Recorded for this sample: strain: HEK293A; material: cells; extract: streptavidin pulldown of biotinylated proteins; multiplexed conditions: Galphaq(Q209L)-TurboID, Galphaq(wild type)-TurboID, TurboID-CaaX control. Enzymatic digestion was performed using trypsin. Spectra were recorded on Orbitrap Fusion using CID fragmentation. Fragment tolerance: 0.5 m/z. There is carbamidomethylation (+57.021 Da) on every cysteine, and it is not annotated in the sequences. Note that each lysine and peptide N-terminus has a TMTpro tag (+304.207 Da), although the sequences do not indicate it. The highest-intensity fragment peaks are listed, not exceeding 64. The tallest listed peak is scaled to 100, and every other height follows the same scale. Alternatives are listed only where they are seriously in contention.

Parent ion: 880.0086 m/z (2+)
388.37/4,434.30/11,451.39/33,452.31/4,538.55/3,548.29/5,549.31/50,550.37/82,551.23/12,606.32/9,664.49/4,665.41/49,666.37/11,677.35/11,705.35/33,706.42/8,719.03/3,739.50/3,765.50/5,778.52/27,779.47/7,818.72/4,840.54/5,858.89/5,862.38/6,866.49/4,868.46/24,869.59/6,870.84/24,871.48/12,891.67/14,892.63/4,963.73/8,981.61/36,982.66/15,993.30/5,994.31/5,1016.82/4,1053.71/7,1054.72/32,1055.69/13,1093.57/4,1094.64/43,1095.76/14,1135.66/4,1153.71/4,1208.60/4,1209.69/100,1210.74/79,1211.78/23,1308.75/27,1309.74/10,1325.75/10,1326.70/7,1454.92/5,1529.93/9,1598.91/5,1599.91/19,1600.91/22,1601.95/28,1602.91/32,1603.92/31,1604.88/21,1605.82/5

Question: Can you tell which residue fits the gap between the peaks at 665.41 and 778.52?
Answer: The spacing comes out at 113.11. That corresponds to leucine or isoleucine (L/I), residue mass 113.08.

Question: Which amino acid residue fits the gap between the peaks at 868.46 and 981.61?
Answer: Measured gap 113.15 versus residue mass 113.08: a match to leucine or isoleucine (L/I).

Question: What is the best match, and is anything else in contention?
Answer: M(+15.99)VNILMANTK
Match confidence: 99%

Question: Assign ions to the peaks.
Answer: 451.39 y1 +K, 868.46 y5, 981.61 y6 +L, 1094.64 y7 +I, 1208.60 y8 +N, 452.31 b1 +M(+15.99), 665.41 b3 +VN, 778.52 b4 +I, 891.67 b5 +L, 1093.57 b7 +MA, 1308.75 b9 +NT, 434.30 y1-NH3, 870.84 prec-H2O^2, 779.47 b4 isotope, 869.59 y5 isotope, 892.63 b5 isotope, 982.66 y6 isotope, 1095.76 y7 isotope, 1309.74 b9 isotope

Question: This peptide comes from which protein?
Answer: TOG array regulator of axonemal microtubules protein 2 (TOGARAM2, Q6ZUX3), residues 677 to 686.

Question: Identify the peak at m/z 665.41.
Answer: mz=665.41; ion=b3; description=the first 3 residues (MVN), charge 1+

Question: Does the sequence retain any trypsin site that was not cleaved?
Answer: There are none.

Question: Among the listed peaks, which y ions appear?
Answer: y1, y5, y6, y7 and y8.